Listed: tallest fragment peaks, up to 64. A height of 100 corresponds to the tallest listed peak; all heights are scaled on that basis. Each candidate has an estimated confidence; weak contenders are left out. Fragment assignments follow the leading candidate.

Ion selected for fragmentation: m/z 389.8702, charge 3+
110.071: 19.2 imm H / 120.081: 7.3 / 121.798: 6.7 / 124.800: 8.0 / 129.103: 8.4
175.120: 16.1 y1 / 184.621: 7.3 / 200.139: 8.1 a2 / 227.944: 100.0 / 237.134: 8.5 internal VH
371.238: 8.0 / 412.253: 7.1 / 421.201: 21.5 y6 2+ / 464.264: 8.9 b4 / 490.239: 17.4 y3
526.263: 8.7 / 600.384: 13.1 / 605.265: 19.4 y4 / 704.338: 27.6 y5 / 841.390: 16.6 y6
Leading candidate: VQVHVDWER
Estimated confidence: 99%
Modifications: none
Formula: C52H78N16O15
Calculated monoisotopic mass: 1166.5833 Da
Precursor error: +4.7 ppm
Intensity explained: 48%
Bonds covered: 5 of 8
Residues whose order the peaks leave open: V1-V3, W7-E8

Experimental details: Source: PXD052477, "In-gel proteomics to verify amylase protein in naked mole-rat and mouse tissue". The study's record names Mus musculus and Heterocephalus glaber. Sample details: extract: in-gel tryptic digest. The peptides come from proteins digested with trypsin. Which instrument and fragmentation? Orbitrap Exploris 480 and HCD.